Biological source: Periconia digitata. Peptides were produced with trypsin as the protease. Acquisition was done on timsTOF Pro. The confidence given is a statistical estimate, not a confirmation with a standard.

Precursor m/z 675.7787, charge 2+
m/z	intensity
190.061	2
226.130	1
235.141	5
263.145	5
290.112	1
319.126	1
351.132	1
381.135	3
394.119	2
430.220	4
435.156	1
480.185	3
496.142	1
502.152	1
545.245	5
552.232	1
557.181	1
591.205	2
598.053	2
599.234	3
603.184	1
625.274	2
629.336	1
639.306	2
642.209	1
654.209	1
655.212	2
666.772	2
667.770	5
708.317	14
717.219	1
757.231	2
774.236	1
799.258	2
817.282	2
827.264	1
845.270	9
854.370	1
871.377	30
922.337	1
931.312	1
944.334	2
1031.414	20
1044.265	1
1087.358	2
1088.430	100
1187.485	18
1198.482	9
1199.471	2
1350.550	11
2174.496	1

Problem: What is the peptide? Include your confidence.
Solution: YVGC[+57.0215]YYDDAPK - 99%

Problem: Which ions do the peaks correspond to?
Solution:
y4 430.220
y5 545.245
y6 708.317
y7 871.377
y8 1031.414
y9 1088.430
y10 1187.485
b4 480.185
y7-17 854.370
a2 235.141
p-18^2 666.772
p 1350.550
internal YDD 394.119
internal YYDD 557.181

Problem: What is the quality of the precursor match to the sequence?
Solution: Since the calculated m/z is 675.7872, the error works out to -12.5 ppm.